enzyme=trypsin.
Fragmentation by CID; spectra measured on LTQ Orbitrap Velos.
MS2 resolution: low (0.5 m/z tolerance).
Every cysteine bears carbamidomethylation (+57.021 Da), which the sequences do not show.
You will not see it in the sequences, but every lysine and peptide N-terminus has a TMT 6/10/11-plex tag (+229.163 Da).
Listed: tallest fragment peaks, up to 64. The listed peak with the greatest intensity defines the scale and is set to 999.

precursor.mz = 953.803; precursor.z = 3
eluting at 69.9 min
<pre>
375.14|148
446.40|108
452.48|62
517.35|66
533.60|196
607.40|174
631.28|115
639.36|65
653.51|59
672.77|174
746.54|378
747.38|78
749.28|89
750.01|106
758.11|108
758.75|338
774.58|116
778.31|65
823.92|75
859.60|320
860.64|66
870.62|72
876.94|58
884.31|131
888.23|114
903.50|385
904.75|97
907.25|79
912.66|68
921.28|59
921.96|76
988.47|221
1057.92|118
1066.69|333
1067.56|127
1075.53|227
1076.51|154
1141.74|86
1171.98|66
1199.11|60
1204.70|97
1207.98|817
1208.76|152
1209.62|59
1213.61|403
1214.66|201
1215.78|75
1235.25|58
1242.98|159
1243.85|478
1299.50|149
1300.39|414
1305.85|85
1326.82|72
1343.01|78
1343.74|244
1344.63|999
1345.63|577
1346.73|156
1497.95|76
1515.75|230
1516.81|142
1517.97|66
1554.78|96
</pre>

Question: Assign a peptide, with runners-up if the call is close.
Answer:
* QTESVEYFMPITESELDNAALSR 99%

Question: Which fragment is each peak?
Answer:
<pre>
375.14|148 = y3
446.40|108 = y4
452.48|62 = unassigned
517.35|66 = y5
533.60|196 = unassigned
607.40|174 = b8^2
631.28|115 = y6
639.36|65 = unassigned
653.51|59 = y12^2
672.77|174 = unassigned
746.54|378 = y7
747.38|78 = y7 13C
749.28|89 = unassigned
750.01|106 = unassigned
758.11|108 = unassigned
758.75|338 = y14^2
774.58|116 = unassigned
778.31|65 = unassigned
823.92|75 = y15^2
859.60|320 = y8
860.64|66 = y8 13C
870.62|72 = unassigned
876.94|58 = unassigned
884.31|131 = unassigned
888.23|114 = unassigned
903.50|385 = b6
904.75|97 = unassigned
907.25|79 = unassigned
912.66|68 = unassigned
921.28|59 = unassigned
921.96|76 = unassigned
988.47|221 = y9
1057.92|118 = b16^2
1066.69|333 = b7
1067.56|127 = b7 13C
1075.53|227 = y10
1076.51|154 = y10 13C
1141.74|86 = unassigned
1171.98|66 = b18^2
1199.11|60 = unassigned
1204.70|97 = y11
1207.98|817 = b19^2
1208.76|152 = unassigned
1209.62|59 = unassigned
1213.61|403 = b8
1214.66|201 = b8 13C
1215.78|75 = unassigned
1235.25|58 = unassigned
1242.98|159 = unassigned
1243.85|478 = unassigned
1299.50|149 = b21^2
1300.39|414 = unassigned
1305.85|85 = unassigned
1326.82|72 = unassigned
1343.01|78 = b22^2
1343.74|244 = unassigned
1344.63|999 = b9
1345.63|577 = b9 13C
1346.73|156 = unassigned
1497.95|76 = unassigned
1515.75|230 = y14
1516.81|142 = y14 13C
1517.97|66 = unassigned
1554.78|96 = b11
</pre>

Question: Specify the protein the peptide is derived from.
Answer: Uncharacterized protein (PECAL_6P09880, A0A8J2WSR2), residues 40 to 62.

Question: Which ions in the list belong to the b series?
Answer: b6, b7, b8, b9, b11, b16, b18, b19, b21 and b22.

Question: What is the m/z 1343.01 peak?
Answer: m/z 1343.01 represents b22^2, namely the first 22 residues (QTESVEYFMPITESELDNAALS), charge 2+.

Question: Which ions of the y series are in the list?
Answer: y3, y4, y5, y6, y7, y8, y9, y10, y11, y12, y14 and y15.